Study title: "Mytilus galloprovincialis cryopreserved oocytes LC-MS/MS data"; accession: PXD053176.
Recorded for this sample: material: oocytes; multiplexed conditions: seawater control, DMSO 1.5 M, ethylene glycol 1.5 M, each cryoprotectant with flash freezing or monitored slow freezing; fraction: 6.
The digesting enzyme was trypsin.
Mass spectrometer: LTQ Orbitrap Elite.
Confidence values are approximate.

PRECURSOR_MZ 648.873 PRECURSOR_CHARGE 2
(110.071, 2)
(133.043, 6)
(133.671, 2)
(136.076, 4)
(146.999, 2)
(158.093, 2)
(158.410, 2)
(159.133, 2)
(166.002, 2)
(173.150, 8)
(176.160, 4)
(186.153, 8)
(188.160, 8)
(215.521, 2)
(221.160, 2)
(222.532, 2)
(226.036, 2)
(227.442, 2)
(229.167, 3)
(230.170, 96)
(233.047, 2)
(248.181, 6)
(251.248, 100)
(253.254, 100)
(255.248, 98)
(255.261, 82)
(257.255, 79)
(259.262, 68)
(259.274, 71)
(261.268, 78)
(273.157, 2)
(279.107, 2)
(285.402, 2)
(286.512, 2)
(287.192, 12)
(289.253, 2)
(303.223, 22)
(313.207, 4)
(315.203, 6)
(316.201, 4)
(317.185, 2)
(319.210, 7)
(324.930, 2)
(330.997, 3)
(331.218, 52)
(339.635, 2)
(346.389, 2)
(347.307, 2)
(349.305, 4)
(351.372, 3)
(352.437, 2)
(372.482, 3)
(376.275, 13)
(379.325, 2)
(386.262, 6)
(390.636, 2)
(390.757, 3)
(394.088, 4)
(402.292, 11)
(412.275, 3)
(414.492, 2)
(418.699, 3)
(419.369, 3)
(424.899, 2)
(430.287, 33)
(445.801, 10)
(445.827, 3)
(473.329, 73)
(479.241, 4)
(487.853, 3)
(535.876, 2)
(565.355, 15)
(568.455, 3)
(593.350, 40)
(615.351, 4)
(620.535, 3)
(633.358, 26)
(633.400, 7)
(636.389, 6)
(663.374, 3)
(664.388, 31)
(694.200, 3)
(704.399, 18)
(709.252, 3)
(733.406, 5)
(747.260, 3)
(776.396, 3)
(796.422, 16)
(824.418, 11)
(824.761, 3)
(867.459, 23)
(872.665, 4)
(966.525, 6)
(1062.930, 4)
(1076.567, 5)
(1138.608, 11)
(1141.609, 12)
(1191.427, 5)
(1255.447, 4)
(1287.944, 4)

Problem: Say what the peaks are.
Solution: 376.275: y1, 473.329: y2, 633.358: y3, 704.399: y4, 867.459: y5, 966.525: y6, 331.218: b1, 430.287: b2, 593.350: b3, 664.388: b4, 824.418: b5, 615.351: y3-H2O, 412.275: b2-H2O, 303.223: a1, 402.292: a2, 565.355: a3, 636.389: a4, 796.422: a5, 133.043: immonium C(cam), 136.076: immonium Y, 230.170: cleaved tag

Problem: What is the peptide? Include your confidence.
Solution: (tmt)-TVYAC(cam)PK(tmt) - firm, 99%

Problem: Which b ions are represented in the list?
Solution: b1, b2, b3, b4 and b5.

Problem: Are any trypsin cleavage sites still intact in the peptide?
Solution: No, none.

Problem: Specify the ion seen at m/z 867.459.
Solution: The peak at m/z 867.459 comes from y5, that is, the last 5 residues (YACPK), charge 1+.